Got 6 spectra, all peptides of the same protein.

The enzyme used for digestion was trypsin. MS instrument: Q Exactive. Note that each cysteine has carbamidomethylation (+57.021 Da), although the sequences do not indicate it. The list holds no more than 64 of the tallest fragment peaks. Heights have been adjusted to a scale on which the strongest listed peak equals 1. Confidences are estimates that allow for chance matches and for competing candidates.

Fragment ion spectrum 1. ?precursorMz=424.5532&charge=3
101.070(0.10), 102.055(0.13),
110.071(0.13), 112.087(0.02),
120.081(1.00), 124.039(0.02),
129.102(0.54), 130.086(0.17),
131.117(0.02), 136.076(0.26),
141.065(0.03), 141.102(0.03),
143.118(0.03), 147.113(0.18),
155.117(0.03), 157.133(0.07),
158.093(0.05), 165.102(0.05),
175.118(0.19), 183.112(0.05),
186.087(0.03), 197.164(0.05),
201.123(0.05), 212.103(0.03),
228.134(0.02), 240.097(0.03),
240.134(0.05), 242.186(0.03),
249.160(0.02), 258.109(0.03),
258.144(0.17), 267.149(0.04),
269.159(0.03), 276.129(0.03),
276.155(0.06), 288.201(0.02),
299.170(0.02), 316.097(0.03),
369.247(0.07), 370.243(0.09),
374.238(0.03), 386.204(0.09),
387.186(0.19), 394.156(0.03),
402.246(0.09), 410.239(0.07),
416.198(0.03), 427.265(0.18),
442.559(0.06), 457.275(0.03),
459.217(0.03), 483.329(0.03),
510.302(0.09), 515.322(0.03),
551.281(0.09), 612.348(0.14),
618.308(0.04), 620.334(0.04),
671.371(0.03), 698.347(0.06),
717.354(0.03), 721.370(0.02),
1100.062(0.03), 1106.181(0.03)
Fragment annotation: 147.113 (y1 +K), 276.155 (y2 +E), 551.281 (y4 +FQ), 698.347 (y5 +F), 242.186 (b2 +KL), 370.243 (b3 +Q), 427.265 (b4 +G), 721.370 (b6 +M(ox)F), 129.102 (y1-H2O), 130.086 (y1-NH3), 258.144 (y2-H2O), 386.204 (y3-H2O), 387.186 (y3-NH3), 410.239 (b4-NH3), 510.302 (b5-CH4SO), 158.093 (int(QG-CO)), 186.087 (int(QG)), 240.097 (int(QE-H2O)), 258.109 (int(QE)), 299.170 (int(LQG)), 101.070 (immonium Q), 102.055 (immonium E), 120.081 (immonium F)
Interpretation: KLQGM(ox)FFQEK
Probability: 0.99

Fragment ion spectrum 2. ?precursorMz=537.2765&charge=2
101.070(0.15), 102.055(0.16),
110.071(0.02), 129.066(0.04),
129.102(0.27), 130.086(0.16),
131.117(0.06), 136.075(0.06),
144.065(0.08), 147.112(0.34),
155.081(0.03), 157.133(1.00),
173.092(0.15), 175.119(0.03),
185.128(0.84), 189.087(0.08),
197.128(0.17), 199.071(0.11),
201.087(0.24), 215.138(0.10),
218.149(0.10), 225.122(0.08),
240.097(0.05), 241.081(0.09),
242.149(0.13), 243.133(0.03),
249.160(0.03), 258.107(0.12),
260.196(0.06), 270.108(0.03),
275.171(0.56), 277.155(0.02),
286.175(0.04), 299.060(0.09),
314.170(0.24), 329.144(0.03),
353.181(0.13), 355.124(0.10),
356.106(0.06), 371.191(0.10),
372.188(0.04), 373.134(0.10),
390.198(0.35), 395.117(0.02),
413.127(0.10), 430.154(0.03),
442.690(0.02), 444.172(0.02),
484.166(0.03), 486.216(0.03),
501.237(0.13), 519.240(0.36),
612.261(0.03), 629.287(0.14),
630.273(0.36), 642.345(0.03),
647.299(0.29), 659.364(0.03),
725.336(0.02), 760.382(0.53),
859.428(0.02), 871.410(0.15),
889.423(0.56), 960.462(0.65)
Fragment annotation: 147.112 (y1 +K), 218.149 (y2 +A), 275.171 (y3 +G), 390.198 (y4 +D), 519.240 (y5 +E), 647.299 (y6 +Q), 760.382 (y7 +L), 889.423 (y8 +E), 960.462 (y9 +A), 185.128 (b2 +IA), 314.170 (b3 +E), 129.102 (y1-H2O), 130.086 (y1-NH3), 372.188 (y4-H2O), 629.287 (y6-H2O), 630.273 (y6-NH3), 871.410 (y8-H2O), 157.133 (a2), 286.175 (a3), 129.066 (int(GA)), 173.092 (int(AE-CO)), 201.087 (int(AE)), 215.138 (int(EL-CO)), 225.122 (int(EL-H2O)), 240.097 (int(QE-H2O)), 242.149 (int(LQ)), 243.133 (int(EL)), 258.107 (int(QE)), 353.181 (int(ELQ-H2O)), 355.124 (int(QED-H2O)), 371.191 (int(ELQ)), 373.134 (int(QED)), 430.154 (int(QEDG)), 486.216 (int(LQED)), 101.070 (immonium Q), 102.055 (immonium E)
Interpretation: IAELQEDGAK
Probability: 0.99

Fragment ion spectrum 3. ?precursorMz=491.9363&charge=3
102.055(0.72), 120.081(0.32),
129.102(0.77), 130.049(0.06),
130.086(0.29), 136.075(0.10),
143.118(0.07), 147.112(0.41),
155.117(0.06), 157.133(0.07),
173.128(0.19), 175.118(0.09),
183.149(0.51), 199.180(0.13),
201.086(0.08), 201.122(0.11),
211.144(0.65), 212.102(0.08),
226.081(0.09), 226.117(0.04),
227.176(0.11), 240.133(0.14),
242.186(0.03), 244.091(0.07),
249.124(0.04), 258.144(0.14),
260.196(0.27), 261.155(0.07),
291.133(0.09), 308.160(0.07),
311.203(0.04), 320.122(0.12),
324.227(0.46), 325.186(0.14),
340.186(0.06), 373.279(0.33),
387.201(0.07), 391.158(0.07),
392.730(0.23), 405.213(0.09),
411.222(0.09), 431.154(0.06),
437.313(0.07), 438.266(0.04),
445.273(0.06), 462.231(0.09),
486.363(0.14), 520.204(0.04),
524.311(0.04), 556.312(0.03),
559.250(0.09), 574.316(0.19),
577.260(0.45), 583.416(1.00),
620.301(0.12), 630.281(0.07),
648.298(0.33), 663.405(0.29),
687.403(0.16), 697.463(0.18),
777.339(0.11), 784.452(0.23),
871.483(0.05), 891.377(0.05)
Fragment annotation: 147.112 (y1 +K), 260.196 (y2 +L), 373.279 (y3 +L), 486.363 (y4 +L), 583.416 (y5 +P), 697.463 (y6 +N), 258.144 (b2 +KE), 405.213 (b3 +F), 462.231 (b4 +G), 577.260 (b5 +D), 648.298 (b6 +A), 777.339 (b7 +E), 891.377 (b8 +N), 129.102 (y1-H2O), 130.086 (y1-NH3), 242.186 (y2-H2O), 240.133 (b2-H2O), 387.201 (b3-H2O), 559.250 (b5-H2O), 630.281 (b6-H2O), 620.301 (a6), 244.091 (int(GDA)), 320.122 (int(FGD)), 324.227 (int(PLL)), 325.186 (int(NPL)), 391.158 (int(FGDA)), 437.313 (int(PLLL)), 102.055 (immonium E), 120.081 (immonium F)
Interpretation: KEFGDAENPLLLK
Probability: 0.99
Another precursor seems to contribute: ISPLEALNK/2 at m/z 492.79, with 201.122 (b2), 261.155 (y2), 445.273 (y4), 574.316 (y5), 687.403 (y6), 784.452 (y7), 871.483 (y8)

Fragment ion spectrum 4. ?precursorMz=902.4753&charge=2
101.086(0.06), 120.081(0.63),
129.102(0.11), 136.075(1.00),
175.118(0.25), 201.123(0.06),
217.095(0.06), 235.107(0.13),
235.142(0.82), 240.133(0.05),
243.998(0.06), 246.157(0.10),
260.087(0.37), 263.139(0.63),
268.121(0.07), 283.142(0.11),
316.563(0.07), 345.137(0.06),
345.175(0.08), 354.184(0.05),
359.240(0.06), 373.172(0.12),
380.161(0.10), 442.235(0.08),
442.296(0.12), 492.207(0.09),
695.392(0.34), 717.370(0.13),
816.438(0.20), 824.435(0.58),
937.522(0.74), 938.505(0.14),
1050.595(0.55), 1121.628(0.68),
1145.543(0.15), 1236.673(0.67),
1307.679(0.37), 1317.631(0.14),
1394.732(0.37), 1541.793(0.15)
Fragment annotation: 175.118 (y1 +R), 246.157 (y2 +A), 359.240 (y3 +I), 695.392 (y6 +AQH), 824.435 (y7 +E), 937.522 (y8 +I), 1050.595 (y9 +L), 1121.628 (y10 +A), 1236.673 (y11 +D), 1394.732 (y13 +SA), 1541.793 (y14 +F), 263.139 (b2 +VY), 235.142 (a2), 217.095 (int(FS-H2O)), 235.107 (int(FS)), 345.137 (int(SADA)), 120.081 (immonium F), 136.075 (immonium Y)
Interpretation: VYFSADALIEAQHIAR
Probability: 0.99

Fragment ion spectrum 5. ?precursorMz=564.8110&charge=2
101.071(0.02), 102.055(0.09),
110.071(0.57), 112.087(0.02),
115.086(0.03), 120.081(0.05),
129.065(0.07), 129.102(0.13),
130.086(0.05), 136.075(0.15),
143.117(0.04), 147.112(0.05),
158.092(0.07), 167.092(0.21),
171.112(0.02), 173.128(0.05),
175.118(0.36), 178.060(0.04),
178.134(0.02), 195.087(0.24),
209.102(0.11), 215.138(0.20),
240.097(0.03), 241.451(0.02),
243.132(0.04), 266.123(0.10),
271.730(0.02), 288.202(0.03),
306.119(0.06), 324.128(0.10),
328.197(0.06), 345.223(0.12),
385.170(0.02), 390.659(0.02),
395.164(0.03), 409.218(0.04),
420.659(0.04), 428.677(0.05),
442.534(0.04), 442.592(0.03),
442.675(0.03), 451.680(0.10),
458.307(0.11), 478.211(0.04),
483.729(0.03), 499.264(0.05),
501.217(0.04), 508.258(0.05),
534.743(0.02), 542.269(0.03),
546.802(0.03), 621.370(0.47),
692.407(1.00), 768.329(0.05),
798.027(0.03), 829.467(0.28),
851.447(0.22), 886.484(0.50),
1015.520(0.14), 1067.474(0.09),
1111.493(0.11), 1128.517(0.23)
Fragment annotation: 175.118 (y1 +R), 288.202 (y2 +I), 345.223 (y3 +G), 458.307 (y4 +L), 621.370 (y5 +Y), 692.407 (y6 +A), 829.467 (y7 +H), 886.484 (y8 +G), 1015.520 (y9 +E), 243.132 (b2 +IE), 158.092 (y1-NH3), 328.197 (y3-NH3), 499.264 (y9-H2O 2+), 215.138 (a2), 143.117 (int(LG-CO)), 167.092 (int(GH-CO)), 171.112 (int(LG)), 195.087 (int(GH)), 209.102 (int(HA)), 266.123 (int(GHA)), 306.119 (int(EGH-H2O)), 324.128 (int(EGH)), 395.164 (int(EGHA)), 102.055 (immonium E), 110.071 (immonium H), 112.087 (immonium R-NH3), 136.075 (immonium Y)
Interpretation: IEGHAYLGIR
Probability: 0.99

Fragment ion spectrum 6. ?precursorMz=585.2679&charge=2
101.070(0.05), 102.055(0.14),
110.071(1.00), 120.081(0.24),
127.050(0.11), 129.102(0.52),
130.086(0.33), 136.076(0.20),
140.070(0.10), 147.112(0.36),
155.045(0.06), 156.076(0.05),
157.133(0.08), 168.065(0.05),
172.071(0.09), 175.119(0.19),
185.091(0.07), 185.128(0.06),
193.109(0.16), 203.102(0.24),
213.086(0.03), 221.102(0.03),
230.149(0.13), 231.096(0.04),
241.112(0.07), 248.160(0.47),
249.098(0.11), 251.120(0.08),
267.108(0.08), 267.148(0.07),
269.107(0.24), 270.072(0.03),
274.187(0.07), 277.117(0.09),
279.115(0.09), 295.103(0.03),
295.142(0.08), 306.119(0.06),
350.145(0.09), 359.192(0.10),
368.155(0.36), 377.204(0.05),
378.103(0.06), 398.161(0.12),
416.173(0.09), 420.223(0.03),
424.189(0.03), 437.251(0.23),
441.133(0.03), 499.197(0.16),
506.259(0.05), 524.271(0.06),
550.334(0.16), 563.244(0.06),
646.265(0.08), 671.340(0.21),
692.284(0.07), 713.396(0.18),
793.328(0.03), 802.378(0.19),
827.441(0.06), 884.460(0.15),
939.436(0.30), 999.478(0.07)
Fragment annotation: 147.112 (y1 +K), 248.160 (y2 +T), 377.204 (y3 +E), 524.271 (y4 +F), 671.340 (y5 +F), 802.378 (y6 +M), 939.436 (y7 +H), 231.096 (b2 +TE), 368.155 (b3 +H), 499.197 (b4 +M), 646.265 (b5 +F), 793.328 (b6 +F), 129.102 (y1-H2O), 130.086 (y1-NH3), 230.149 (y2-H2O), 359.192 (y3-H2O), 506.259 (y4-H2O), 213.086 (b2-H2O), 350.145 (b3-H2O), 203.102 (a2), 241.112 (int(HM-CO)), 249.098 (int(EH-H2O)), 251.120 (int(MF-CO)), 267.108 (int(EH)), 267.148 (int(FF-CO)), 269.107 (int(HM)), 277.117 (int(FE)), 279.115 (int(MF)), 295.142 (int(FF)), 416.173 (int(HMF)), 424.189 (int(FFE)), 563.244 (int(HMFF)), 102.055 (immonium E), 110.071 (immonium H), 120.081 (immonium F)
Interpretation: TEHMFFETK
Probability: 0.99
Another precursor seems to contribute: GNDGNYIYVR/2 at m/z 585.78, with 172.071 (b2), 175.119 (y1), 274.187 (y2), 437.251 (y3), 550.334 (y4), 713.396 (y5), 827.441 (y6), 884.460 (y7)

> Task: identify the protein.
Pyruvate, phosphate dikinase (HMPREF9195_01616, A0AA87NSD1, Treponema medium).

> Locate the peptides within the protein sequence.
KEFGDAENPLLLK (78-90), IAELQEDGAK (145-154), KLQGMFFQEK (254-263), VYFSADALIEAQHIAR (388-403), TEHMFFETK (551-559), IEGHAYLGIR (717-726).

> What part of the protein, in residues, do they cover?
68 out of 892 residues (8%).